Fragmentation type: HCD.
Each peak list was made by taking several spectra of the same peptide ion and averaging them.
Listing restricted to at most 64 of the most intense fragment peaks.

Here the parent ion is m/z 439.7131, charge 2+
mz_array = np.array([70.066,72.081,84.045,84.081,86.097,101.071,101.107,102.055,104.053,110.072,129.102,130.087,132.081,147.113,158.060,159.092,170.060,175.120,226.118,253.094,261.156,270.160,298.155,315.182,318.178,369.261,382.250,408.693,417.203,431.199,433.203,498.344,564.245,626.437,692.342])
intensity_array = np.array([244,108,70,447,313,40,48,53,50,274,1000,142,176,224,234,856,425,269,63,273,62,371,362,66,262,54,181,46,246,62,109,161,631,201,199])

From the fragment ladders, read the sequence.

For the precursor at m/z 439.7131 in charge state 2+, the neutral mass is 877.412 Da.

From the C-terminus, the y series, with water plus one proton (19.018) as its origin:
y1 147.113: +128.095 = K
y2 261.156: +114.043 = N
y3 318.178: +57.022 = G
y4 433.203: +115.025 = D
y5 564.245: +131.042 = M
y6 692.342: +128.097 = K
From the final y ion to the full peptide (MH+): 186.08 = W

Match: WKMDGNK, calculated mass 877.412 Da.

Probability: 0.99
Interpreted peaks: 147.113 [y1]; 261.156 [y2]; 318.178 [y3]; 433.203 [y4]; 564.245 [y5]; 692.342 [y6]; 315.182 [b2]; 129.102 [y1-H2O]; 130.087 [y1-NH3]; 298.155 [b2-NH3]; 431.199 [precursor-NH3++]; 84.081 [imm. K-NH3]; 101.107 [imm. K]; 104.053 [imm. M]; 159.092 [imm. W]